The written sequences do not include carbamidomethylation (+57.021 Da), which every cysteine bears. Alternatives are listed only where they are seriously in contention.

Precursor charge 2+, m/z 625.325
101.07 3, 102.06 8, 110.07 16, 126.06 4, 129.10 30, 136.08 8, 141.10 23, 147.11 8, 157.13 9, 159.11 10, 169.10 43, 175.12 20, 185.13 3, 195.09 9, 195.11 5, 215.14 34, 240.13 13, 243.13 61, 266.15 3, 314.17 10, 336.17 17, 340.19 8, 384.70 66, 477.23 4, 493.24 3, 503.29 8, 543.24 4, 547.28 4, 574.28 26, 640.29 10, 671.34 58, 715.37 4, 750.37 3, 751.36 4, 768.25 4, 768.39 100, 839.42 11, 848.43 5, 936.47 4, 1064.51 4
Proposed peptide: LEAPAPPPSNEK, high
Cleavages seen: 8 of 11
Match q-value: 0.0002
Order not fixed by the main ion series: L1-E2, S9-E11
Fragment ions: 102.06 [immonium E], 129.10 [y(1)-H2O+], 141.10 [AP-CO internal], 147.11 [y(1)+], 169.10 [AP internal], 195.11 [PP internal], 215.14 [a(2)+], 240.13 [APA internal], 243.13 [b(2)+], 266.15 [PAP internal], 314.17 [b(3)+], 336.17 [y(6)++], 384.70 [y(7)++], 477.23 [y(4)+], 493.24 [PPPSN internal], 574.28 [y(5)+], 671.34 [y(6)+], 750.37 [y(7)-H2O+], 751.36 [y(7)-NH3+], 768.39 [y(7)+], 839.42 [y(8)+]

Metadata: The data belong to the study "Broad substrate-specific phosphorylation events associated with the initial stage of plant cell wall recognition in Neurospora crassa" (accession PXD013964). Origin (species): Neurospora crassa. Sample conditions: strain: FGSC 2489; genotype: wild type; medium: Vogel's salts, pre-grown on 2% sucrose; treatment: D-galacturonic acid + L-rhamnose; dose: 1 mM each; time: 2 minute. Enzymatic digestion was performed using trypsin. Instrument for these spectra: Q Exactive.